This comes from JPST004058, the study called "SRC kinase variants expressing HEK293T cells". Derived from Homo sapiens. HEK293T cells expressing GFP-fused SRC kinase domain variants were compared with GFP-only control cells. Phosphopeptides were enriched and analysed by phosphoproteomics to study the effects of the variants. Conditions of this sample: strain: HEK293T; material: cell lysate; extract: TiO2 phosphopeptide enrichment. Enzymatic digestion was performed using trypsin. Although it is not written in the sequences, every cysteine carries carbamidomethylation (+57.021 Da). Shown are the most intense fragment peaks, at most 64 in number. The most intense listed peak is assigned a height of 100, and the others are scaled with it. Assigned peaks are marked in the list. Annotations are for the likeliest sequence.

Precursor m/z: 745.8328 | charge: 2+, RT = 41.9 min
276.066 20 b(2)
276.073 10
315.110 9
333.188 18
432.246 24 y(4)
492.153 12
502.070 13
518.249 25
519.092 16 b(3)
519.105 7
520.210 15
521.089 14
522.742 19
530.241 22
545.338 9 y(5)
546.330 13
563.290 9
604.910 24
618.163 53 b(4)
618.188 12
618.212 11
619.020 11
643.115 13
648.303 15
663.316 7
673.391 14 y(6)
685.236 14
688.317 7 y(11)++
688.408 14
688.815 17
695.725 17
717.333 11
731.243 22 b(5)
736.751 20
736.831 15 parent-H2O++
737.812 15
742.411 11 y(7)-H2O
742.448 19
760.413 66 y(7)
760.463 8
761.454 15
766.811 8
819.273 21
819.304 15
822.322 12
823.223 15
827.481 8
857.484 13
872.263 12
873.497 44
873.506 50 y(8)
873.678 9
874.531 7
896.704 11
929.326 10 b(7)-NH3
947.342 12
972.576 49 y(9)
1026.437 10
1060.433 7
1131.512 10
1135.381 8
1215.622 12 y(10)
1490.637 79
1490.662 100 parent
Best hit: DCY(+79.97)VLSQLVGEK (confident, 99%)
Modified residues: phosphorylation on Y3
Calculated monoisotopic mass: 1489.6524 Da
Error: -0.9 ppm
Intensity explained: 40%
Protein match: Arsenite methyltransferase (AS3MT, Q9HBK9)
Location: 84-95
Neutral mass: 1489.651 Da